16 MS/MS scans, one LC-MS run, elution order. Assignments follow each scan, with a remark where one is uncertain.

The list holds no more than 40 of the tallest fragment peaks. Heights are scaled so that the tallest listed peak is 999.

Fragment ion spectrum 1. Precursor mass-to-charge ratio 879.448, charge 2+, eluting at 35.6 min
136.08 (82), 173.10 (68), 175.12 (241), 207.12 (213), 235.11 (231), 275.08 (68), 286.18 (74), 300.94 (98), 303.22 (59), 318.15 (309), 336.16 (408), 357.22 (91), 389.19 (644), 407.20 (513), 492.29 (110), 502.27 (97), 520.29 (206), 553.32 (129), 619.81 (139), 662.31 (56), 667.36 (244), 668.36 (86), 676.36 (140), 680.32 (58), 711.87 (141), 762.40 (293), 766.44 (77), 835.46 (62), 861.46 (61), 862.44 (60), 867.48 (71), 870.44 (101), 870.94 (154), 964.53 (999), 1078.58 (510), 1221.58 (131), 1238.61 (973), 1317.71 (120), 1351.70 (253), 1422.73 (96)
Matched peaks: y(1) +R (175.12); y(2) +K (303.22); y(4) +SY (553.32); y(5) +N (667.36); y(7) +TV (867.48); y(8) +P (964.53); y(9) +N (1078.58); y(10) +C(cam) (1238.61); y(10)^2+ (619.81); y(11) +I (1351.70); y(11)^2+ (676.36); y(12) +A (1422.73); y(12)^2+ (711.87); y(13)^2+ +T (762.40); b(2) +AY (235.11); b(3) +T (336.16); b(4) +A (407.20); b(5) +I (520.29); b(6) +C(cam) (680.32); y(10)-NH3 (1221.58); b(3)-H2O (318.15); b(4)-H2O (389.19); b(5)-H2O (502.27); b(6)-H2O (662.31); a(2) (207.12); a(5) (492.29); p-H2O^2+ (870.44); p-NH3^2+ (870.94); int(TA) (173.10); int(C(cam)N) (275.08); int(TAI) (286.18); immonium Y (136.08)
ID: AYTAIC(cam)NPTVNSYKR
Probability: 0.99
Calculated monoisotopic mass: 1756.8567 Da | Matched intensity: 92% | Backbone bonds with an ion: 11 of 14 | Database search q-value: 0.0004

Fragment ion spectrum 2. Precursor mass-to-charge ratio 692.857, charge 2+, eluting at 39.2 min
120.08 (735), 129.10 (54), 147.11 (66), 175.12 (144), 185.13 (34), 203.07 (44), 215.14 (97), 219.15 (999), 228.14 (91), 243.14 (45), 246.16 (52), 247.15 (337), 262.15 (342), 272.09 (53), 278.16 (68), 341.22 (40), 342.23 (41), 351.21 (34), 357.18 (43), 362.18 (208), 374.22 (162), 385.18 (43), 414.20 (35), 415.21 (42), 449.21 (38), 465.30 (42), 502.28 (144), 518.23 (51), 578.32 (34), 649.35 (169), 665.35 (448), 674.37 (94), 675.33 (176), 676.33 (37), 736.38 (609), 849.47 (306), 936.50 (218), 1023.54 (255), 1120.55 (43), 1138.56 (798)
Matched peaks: y(1) +R (175.12); y(2) +A (246.16); y(4) +GA (374.22); y(5) +Q (502.28); y(6) +Y (665.35); y(7) +A (736.38); y(8) +L (849.47); y(9) +S (936.50); y(10) +S (1023.54); y(11) +D (1138.56); b(2) +FV (247.15); b(3) +D (362.18); b(4) +S (449.21); y(11)-H2O (1120.55); b(5)-H2O (518.23); a(2) (219.15); int(LA) (185.13); int(DS) (203.07); immonium F (120.08)
ID: FVDSSLAYQGAAR
Probability: 0.99
Calculated monoisotopic mass: 1383.6783 Da | Matched intensity: 77% | Backbone bonds with an ion: 10 of 12 | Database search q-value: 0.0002 | From protein: Thymidylate kinase (tmk, A0AAW8R622) | Residues: 98-110 | Protein's organism: Carnobacterium divergens

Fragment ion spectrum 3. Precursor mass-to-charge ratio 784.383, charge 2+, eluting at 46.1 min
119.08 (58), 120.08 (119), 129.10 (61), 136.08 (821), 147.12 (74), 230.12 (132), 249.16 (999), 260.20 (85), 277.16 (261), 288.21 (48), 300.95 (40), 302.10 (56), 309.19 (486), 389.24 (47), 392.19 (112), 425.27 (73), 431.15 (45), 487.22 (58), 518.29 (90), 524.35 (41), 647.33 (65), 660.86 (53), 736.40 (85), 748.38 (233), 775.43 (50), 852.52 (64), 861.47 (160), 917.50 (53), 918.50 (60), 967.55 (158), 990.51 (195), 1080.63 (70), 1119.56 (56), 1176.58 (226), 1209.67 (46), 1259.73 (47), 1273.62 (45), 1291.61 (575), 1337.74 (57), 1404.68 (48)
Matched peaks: y(1) +K (147.12); y(2) +L (260.20); y(3) +E (389.24); y(4) +E (518.29); y(5) +E (647.33); y(6) +T (748.38); y(7) +I (861.47); y(8) +E (990.51); y(9) +E (1119.56); y(10) +G (1176.58); y(11) +D (1291.61); y(12) +L (1404.68); b(2) +YL (277.16); b(3) +D (392.19); y(1)-H2O (129.10); a(2) (249.16); int(DGE) (302.10); int(DGEE) (431.15); immonium Y (136.08)
ID: YLDGEEITEEELK
Probability: 0.99
Calculated monoisotopic mass: 1566.7301 Da | Matched intensity: 70% | Backbone bonds with an ion: 12 of 12 | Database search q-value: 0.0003

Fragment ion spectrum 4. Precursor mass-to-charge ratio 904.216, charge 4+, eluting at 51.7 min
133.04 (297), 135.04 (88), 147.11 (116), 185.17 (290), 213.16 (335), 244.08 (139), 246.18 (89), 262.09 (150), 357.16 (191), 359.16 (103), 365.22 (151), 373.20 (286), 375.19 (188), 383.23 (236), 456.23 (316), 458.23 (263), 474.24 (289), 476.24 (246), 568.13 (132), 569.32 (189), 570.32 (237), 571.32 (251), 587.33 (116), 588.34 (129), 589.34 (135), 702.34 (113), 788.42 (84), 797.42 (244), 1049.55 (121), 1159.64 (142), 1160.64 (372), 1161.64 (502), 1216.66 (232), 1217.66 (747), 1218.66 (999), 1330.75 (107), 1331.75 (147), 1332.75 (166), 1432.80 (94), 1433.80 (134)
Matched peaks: y(1) +K (147.11); y(23)^2+ (1049.55); b(12)^2+ (702.34)
ID: RNEELDQSGINFIGTGVSGGEEGALKGPAIMPGGQK
Probability: 0.60
Next best: something unlisted, probability 0.40

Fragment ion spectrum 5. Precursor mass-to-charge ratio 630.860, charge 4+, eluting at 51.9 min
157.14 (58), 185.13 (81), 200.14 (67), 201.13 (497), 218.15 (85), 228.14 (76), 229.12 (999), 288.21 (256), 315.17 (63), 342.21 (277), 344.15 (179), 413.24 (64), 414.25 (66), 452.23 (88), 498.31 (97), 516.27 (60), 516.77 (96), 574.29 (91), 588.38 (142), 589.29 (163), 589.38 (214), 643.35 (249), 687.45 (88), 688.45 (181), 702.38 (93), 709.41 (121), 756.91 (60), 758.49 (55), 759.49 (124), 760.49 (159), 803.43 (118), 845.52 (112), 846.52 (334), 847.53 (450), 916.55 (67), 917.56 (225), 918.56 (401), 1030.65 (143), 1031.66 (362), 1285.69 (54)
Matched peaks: y(2) +IR (288.21); y(12) (1285.69); y(12)^2+ (643.35); y(14)^2+ +NL (756.91); b(5) (498.31); b(7) +PN (709.41); int(SIN) (315.17)
ID: KGVNVPNVSINLPGITEKDAADIR
Probability: 0.60
Next best: something unlisted, probability 0.40
Likely co-fragmented peptide: VELASAVGTLVAK/2 at m/z 629.38, with y(2) (218.15); b(2) (229.12); b(3) (342.21); b(4) (413.24); y(6) (588.38); y(7) (687.45); y(8) (758.49); y(9) (845.52)

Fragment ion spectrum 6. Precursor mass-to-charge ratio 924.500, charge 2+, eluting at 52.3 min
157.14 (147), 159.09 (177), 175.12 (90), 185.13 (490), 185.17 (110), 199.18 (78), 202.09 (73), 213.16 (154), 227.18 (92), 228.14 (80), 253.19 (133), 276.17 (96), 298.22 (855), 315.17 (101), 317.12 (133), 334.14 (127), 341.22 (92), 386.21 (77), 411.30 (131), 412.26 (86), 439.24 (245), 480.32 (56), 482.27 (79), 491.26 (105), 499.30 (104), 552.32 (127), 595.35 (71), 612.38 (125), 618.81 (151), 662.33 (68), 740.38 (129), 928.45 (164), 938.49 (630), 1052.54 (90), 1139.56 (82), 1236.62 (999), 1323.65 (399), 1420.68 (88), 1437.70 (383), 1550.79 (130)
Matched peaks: y(1) +R (175.12); y(2) +T (276.17); y(3) +Y (439.24); y(4) +I (552.32); y(6) +GM (740.38); y(8) +PT (938.49); y(9) +N (1052.54); y(10) +S (1139.56); y(11) +P (1236.62); y(11)^2+ (618.81); y(12) +S (1323.65); y(12)^2+ (662.33); y(13) +N (1437.70); y(14) +L (1550.79); b(2) +AL (185.13); b(3) +I (298.22); b(4) +L (411.30); b(6) +NS (612.38); y(13)-NH3 (1420.68); a(2) (157.14); int(LI-CO) (199.18); int(NS) (202.09); int(LI) (227.18); int(LN) (228.14); int(LNS) (315.17); int(ILN) (341.22)
ID: ALILNSPSNPTGMIYTR
Probability: 0.99
Calculated monoisotopic mass: 1846.9611 Da | Matched intensity: 79% | Backbone bonds with an ion: 13 of 16 | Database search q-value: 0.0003

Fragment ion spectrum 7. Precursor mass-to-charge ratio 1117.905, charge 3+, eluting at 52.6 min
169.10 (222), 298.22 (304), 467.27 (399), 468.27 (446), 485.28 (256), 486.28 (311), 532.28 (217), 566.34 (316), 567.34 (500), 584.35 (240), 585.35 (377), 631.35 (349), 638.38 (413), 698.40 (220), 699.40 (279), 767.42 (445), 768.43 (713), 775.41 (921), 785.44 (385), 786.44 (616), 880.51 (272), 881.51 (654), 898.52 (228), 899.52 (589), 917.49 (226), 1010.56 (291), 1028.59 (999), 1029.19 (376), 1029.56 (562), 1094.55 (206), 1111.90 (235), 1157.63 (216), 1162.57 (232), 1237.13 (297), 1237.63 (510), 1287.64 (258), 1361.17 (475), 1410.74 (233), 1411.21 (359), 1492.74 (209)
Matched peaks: y(9) (1028.59); y(10) +E (1157.63); y(14)^2+ (775.41); y(23)^2+ (1237.13); y(24)^2+ +T (1287.64); y(25)^2+ +F (1361.17); b(2) +AP (169.10); b(5) +VTY (532.28); b(6) +V (631.35); b(22)^2+ (1162.57); p-H2O^3+ (1111.90); y(23)^2+ 13C (1237.63)
ID: APVTYVFTHDSIAVGEDGPTHEPVEQLSSLR
Probability: 0.60
Next best: something unlisted, probability 0.40

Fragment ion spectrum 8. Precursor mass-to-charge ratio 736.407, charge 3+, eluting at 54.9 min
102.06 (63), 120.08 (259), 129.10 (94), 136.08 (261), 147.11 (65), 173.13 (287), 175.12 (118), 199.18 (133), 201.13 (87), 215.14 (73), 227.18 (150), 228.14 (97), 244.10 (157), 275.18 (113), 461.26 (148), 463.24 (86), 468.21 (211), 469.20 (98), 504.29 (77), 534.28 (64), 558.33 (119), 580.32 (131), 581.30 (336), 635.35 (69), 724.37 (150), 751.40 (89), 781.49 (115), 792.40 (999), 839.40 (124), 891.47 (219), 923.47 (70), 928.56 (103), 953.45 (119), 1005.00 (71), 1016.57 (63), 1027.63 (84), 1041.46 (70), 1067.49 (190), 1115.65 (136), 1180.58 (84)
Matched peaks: y(1) +R (175.12); y(4) +TVE (504.29); y(6) +GY (724.37); y(7) +D (839.40); y(8) +N (953.45); y(9) +N (1067.49); y(10) +I (1180.58); b(7) (781.49); b(8) +F (928.56); b(9) +V (1027.63); a(1) (102.06); immonium F (120.08); immonium Y (136.08)
ID: EKLTPIVFVINNDGYTVER
Probability: 0.98
Calculated monoisotopic mass: 2206.1634 Da | Matched intensity: 29% | Backbone bonds with an ion: 9 of 18 | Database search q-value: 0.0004 | From protein: Alpha-keto-acid decarboxylase (RAK27_02495, A0AAW9JPW6) | Residues: 446-464 | Protein's organism: Carnobacterium maltaromaticum

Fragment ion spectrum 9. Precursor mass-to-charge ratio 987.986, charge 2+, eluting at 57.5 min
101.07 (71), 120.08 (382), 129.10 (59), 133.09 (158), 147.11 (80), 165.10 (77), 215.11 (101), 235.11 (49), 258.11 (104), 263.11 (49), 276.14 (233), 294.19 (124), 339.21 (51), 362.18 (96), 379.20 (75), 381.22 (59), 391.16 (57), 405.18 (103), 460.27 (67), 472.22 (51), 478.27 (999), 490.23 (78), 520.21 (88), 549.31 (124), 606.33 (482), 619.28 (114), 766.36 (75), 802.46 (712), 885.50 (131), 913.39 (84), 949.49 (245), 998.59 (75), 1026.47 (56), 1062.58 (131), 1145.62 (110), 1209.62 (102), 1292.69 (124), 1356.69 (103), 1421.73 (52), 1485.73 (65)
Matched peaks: y(1) +K (147.11); y(2) +F (294.19); y(3) +S (381.22); y(4) +P (478.27); y(5) +A (549.31); y(6) +G (606.33); y(8) +PV (802.46); y(9) +M(ox) (949.49); y(10) +I (1062.58); y(11) +M(ox) (1209.62); y(12) +F (1356.69); y(13) +E (1485.73); b(2) +VD (215.11); b(3) +F (362.18); b(4) +Q (490.23); b(5) +E (619.28); b(6) +F (766.36); b(7) +M(ox) (913.39); b(8) +I (1026.47); y(1)-H2O (129.10); y(4)-H2O (460.27); y(9)-CH4SO (885.50); y(10)-CH4SO (998.59); y(11)-CH4SO (1145.62); y(12)-CH4SO (1292.69); y(13)-CH4SO (1421.73); b(4)-H2O (472.22); int(SF) (235.11); int(QE) (258.11); int(DF) (263.11); int(FQ) (276.14); int(FQE) (405.18); int(DFQE) (520.21); immonium Q (101.07); immonium F (120.08)
ID: VDFQEFM(ox)IM(ox)PVGAPSFK
Probability: 0.99
Calculated monoisotopic mass: 1973.9267 Da | Matched intensity: 93% | Backbone bonds with an ion: 14 of 16 | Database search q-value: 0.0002 | From protein: Enolase (eno, A0A2R7ZY60) | Residues: 160-176 | Protein's organism: Carnobacterium divergens

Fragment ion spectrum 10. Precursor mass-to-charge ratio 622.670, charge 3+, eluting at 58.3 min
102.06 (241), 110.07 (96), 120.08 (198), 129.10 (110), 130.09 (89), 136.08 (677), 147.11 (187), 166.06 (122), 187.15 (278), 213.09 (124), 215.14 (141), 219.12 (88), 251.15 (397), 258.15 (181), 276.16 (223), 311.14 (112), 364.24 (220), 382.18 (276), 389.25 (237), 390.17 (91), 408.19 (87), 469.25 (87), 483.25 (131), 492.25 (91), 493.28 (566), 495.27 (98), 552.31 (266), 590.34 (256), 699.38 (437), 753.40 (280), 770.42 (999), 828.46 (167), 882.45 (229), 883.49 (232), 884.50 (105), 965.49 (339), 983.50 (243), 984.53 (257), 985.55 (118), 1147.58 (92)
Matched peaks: y(1) +K (147.11); y(2) +E (276.16); y(3) +I (389.25); y(4) +Y (552.31); y(5) +F (699.38); y(6) +A (770.42); b(2) +IH (251.15); b(3) +L (364.24); b(4) +E (493.28); b(5) +P (590.34); b(6) +Y (753.40); b(7) +E (882.45); b(8) +T (983.50); b(8)^2+ (492.25); y(1)-H2O (129.10); y(1)-NH3 (130.09); y(2)-H2O (258.15); b(8)-H2O (965.49); b(8)-H2O^2+ (483.25); int(TI-CO) (187.15); int(TI) (215.14); int(AF) (219.12); int(FY) (311.14); int(AFY) (382.18); int(EPY) (390.17); int(IAFY) (495.27); immonium E (102.06); immonium H (110.07); immonium F (120.08); immonium Y (136.08)
ID: IHLEPYETIAFYIEK
Probability: 0.99
Calculated monoisotopic mass: 1864.9611 Da | Matched intensity: 85% | Backbone bonds with an ion: 13 of 14 | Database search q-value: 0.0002 | From protein: Alpha,alpha-phosphotrehalase (treC, A0A7Z8D0K5) | Residues: 537-551 | Protein's organism: Carnobacterium divergens

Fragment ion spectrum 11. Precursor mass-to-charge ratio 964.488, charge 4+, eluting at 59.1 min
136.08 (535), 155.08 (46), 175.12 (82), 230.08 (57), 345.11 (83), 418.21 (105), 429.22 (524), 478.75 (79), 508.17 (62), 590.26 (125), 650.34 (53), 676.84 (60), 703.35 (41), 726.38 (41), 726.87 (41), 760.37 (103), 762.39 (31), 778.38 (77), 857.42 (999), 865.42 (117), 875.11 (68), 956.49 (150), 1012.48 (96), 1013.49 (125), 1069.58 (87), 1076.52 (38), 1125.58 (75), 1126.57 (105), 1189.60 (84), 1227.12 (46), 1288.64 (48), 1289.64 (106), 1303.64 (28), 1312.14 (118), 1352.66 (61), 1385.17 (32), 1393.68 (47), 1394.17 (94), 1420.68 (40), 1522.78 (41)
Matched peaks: y(1) +R (175.12); y(4) +AGD (418.21); y(6) +GD (590.26); y(7) +L (703.35); y(8) +G (760.37); y(9) +P (857.42); y(9)^2+ (429.22); y(10) +V (956.49); y(10)^2+ (478.75); y(11) +I (1069.58); y(22)^3+ (778.38); b(6) (650.34); b(10) (1076.52); b(11) +I (1189.60); b(12) +Y (1352.66); b(12)^2+ (676.84); b(13)^2+ +V (726.38); b(14) +A (1522.78); b(24)^2+ (1312.14); b(24)^3+ (875.11); b(25)^2+ +Y (1393.68); b(24)-NH3^2+ (1303.64); b(25)-NH3^2+ (1385.17); int(PG) (155.08); immonium Y (136.08); b(13)^2+ 13C (726.87); b(25)^2+ 13C (1394.17)
ID: ALQEAHPDVDIYVASLDEKLDENGYIVPGLGDAGDR
Probability: 0.90
Calculated monoisotopic mass: 3853.8646 Da | Matched intensity: 79% | Backbone bonds with an ion: 15 of 35 | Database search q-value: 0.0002 | From protein: Uracil phosphoribosyltransferase (upp, A0A2R7ZYI6) | Residues: 169-204 | Protein's organism: Carnobacterium divergens

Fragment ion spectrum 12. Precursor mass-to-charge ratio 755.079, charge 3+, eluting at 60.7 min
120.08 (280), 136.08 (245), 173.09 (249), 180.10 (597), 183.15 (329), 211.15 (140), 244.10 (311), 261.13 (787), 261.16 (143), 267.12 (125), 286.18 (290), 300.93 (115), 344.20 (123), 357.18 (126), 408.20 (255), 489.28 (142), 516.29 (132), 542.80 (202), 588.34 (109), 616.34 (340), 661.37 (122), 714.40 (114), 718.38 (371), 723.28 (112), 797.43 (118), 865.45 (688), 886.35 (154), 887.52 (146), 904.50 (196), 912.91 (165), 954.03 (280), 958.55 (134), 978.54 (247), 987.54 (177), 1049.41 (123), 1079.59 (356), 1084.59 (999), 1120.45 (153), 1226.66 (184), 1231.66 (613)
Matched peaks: y(15)^2+ (797.43); y(17)^2+ +TI (904.50); y(18)^2+ +V (954.03); b(3) +GDA (244.10); b(4) +I (357.18); b(20)^2+ (987.54); b(20)-H2O^2+ (978.54)
ID: GDAIVTIGGLHGIVDEVVEVDR
Probability: 0.60
Next best: something unlisted, probability 0.40

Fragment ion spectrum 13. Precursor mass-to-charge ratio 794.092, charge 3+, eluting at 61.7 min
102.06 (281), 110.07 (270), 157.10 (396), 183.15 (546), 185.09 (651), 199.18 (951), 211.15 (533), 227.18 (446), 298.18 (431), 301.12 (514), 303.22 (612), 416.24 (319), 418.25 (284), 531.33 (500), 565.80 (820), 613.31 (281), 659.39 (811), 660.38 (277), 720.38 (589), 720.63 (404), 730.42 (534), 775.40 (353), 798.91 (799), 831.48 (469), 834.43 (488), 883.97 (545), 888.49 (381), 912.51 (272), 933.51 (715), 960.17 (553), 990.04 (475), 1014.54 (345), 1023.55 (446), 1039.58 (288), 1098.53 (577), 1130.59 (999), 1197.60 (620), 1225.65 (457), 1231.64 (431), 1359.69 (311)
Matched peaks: y(8) (912.51); y(18)^2+ (933.51); b(3) +AND (301.12); immonium H (110.07)
ID: ANDVDTAIVDLGGNIFVLGHSPR
Probability: 0.60
Next best: something unlisted, probability 0.40

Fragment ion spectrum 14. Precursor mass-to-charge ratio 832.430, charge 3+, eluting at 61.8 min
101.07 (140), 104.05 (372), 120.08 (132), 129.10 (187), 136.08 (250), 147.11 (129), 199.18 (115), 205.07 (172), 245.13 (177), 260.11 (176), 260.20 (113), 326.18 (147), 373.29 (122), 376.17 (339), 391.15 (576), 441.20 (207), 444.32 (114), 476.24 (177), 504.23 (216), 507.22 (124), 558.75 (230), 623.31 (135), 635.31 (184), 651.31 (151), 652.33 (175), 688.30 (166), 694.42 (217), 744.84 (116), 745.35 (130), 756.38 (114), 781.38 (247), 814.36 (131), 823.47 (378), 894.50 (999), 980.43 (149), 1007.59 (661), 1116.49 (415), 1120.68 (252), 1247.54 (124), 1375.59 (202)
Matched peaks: y(1) +K (147.11); y(2) +L (260.20); y(3) +L (373.29); y(4) +A (444.32); y(6) +SY (694.42); y(7) +E (823.47); y(8) +A (894.50); y(9) +I (1007.59); y(10) +L (1120.68); b(6) (652.33); b(7) +E (781.38); b(10) +YGD (1116.49); b(10)^2+ (558.75); b(11) +M (1247.54); b(12) +Q (1375.59); b(12)^2+ (688.30); b(13)^2+ +L (744.84); y(1)-H2O (129.10); b(6)-NH3 (635.31); int(MQ) (260.11); immonium Q (101.07); immonium M (104.05); immonium Y (136.08); b(13)^2+ 13C (745.35)
ID: MVHNGIEYGDMQLIAESYALLK
Probability: 0.99
Calculated monoisotopic mass: 2494.2236 Da | Matched intensity: 67% | Backbone bonds with an ion: 13 of 21 | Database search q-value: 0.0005

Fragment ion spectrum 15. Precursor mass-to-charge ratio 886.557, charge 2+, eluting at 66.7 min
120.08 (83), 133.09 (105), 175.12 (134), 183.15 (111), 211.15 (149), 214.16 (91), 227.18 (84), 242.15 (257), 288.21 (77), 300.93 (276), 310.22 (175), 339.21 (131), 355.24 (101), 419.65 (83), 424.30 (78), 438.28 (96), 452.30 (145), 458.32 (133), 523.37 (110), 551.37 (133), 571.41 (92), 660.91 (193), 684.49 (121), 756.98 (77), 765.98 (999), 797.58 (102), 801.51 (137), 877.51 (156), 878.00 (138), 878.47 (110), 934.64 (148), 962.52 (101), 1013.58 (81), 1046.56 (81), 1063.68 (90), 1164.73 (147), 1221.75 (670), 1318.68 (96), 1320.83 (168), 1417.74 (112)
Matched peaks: y(1) +R (175.12); y(2) +L (288.21); y(4) +GL (458.32); y(5) +L (571.41); y(6) +L (684.49); y(7) +L (797.58); y(8) +H (934.64); y(9) +E (1063.68); y(10) +T (1164.73); y(11) +G (1221.75); y(12)^2+ +V (660.91); y(14)^2+ +PL (765.98); y(15)^2+ +A (801.51); b(3) +LGA (242.15); b(4) +P (339.21); b(5) +L (452.30); b(6) +V (551.37); y(14)-H2O^2+ (756.98); a(3) (214.16); a(5) (424.30); a(6) (523.37); int(PL-CO) (183.15); int(PL) (211.15); int(LL) (227.18); int(PLV) (310.22)
ID: LGAPLVGTEHLLLGLLR
Probability: 0.90
Calculated monoisotopic mass: 1771.0720 Da | Matched intensity: 72% | Backbone bonds with an ion: 14 of 16 | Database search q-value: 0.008

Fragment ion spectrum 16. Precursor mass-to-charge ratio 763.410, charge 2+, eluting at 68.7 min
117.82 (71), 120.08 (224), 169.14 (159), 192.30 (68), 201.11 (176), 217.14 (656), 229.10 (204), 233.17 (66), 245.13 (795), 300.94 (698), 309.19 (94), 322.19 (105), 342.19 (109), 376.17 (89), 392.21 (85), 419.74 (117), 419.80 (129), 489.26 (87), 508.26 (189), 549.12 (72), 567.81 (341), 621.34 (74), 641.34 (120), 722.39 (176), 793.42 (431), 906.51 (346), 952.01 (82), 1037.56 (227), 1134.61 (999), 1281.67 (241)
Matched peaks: y(2) +FR (322.19); y(4) +GE (508.26); y(5) +L (621.34); y(6) +T (722.39); y(7) +A (793.42); y(8) +I (906.51); y(9) +M (1037.56); y(10) +P (1134.61); y(10)^2+ (567.81); y(11) +F (1281.67); y(11)^2+ (641.34); b(2) +IM (245.13); b(3) +F (392.21); b(4) +P (489.26); a(2) (217.14); int(PM-CO) (201.11); int(PM) (229.10); int(PMI) (342.19); int(MFP) (376.17); immonium F (120.08)
ID: IMFPMIATLGEFR
Probability: 0.99
Calculated monoisotopic mass: 1524.7833 Da | Matched intensity: 78% | Backbone bonds with an ion: 9 of 12 | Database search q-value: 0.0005

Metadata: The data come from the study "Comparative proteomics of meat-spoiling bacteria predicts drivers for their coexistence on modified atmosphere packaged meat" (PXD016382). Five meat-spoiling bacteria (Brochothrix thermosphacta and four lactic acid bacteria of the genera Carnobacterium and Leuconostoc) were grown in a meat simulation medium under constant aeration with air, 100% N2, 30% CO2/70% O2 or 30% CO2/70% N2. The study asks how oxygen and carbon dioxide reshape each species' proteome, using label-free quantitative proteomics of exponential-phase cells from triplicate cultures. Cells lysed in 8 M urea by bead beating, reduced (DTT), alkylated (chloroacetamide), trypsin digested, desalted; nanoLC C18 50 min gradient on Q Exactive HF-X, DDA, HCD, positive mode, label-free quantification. Proteins were subjected to digestion with trypsin. Instrument used: Q Exactive HF-X. Fragmentation used: HCD.